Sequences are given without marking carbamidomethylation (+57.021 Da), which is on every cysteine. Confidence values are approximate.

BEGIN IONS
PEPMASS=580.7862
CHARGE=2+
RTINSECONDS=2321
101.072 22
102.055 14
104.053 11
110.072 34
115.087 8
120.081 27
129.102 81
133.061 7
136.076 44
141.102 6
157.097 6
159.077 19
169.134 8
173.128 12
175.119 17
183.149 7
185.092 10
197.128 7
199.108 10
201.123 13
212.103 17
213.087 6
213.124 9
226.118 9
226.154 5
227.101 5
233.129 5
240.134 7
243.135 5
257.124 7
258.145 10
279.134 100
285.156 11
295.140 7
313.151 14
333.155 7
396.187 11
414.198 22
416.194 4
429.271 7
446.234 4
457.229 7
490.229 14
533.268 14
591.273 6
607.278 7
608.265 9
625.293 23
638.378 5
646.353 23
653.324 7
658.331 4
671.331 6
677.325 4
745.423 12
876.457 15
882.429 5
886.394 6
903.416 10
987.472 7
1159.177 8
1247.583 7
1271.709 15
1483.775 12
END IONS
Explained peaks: y2 279.134 | y4 490.229 | y5 591.273 | y8 903.416 | b2 159.077 | b3 258.145 | b7 671.331 | b9 882.429 | y8-NH3 886.394 | b3-H2O 240.134 | b7-H2O 653.324 | PSQ-H2O internal 295.140 | PSQ internal 313.151 | PSQT internal 414.198 | PSQTPN internal 625.293 | imm Q 101.072 | imm Y 136.076
Hits: {"TGVPSQTPNPY": "high"}
Elemental formula: C51H77N13O18
Theoretical neutral mass: 1159.5510 Da
Mass error: +5.9 ppm
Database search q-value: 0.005
Taxon: Mus musculus
Residues whose order the peaks leave open: T1-G2, P4-Q6, P8-N9, P10-Y11

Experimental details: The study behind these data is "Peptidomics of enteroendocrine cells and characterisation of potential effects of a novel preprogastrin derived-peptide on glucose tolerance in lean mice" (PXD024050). Sample: Mus musculus. There was no protease digestion in this experiment. Acquisition instrument: Q Exactive.